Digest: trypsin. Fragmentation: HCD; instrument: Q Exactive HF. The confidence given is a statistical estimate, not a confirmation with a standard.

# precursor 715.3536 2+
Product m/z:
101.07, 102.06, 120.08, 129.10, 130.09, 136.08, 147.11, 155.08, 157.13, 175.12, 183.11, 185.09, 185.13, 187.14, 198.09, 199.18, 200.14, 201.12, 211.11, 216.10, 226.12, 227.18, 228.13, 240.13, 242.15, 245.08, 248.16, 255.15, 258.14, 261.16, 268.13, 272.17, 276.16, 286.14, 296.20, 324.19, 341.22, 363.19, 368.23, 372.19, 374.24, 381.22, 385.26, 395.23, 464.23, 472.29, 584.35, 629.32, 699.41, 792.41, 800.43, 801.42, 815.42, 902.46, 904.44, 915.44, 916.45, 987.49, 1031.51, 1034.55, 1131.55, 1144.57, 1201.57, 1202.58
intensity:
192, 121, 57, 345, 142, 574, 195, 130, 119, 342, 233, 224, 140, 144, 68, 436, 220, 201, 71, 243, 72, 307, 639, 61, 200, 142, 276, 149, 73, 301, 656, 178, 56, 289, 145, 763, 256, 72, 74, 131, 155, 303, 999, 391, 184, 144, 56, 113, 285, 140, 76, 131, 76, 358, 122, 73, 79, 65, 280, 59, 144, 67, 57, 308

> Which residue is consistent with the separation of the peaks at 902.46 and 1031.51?
The observed gap, 129.05, agrees with the residue mass of glutamate (E), 129.04.

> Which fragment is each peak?
385.26 = y3+; 268.13 = b3-H2O+; 902.46 = y8+; 175.12 = y1+; 381.22 = b4-H2O+; 286.14 = b3+; 1031.51 = y9+; 185.09 = b2+; 102.06 = immonium E; 629.32 = y5+; 815.42 = y7+; 368.23 = y3-NH3+; 258.14 = a3+; 1144.57 = y10+

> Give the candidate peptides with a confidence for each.
#1 [Acetyl]-AATLESSVEDPLR 90%

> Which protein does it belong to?
Valosin containing protein lysine methyltransferase (VCPKMT, A0ABI7WN27), residues 2 to 14.

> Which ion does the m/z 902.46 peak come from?
The peak at m/z 902.46 comes from y8+, that is, the last 8 residues (SSVEDPLR), charge 1+.

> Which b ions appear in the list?
b2 and b3.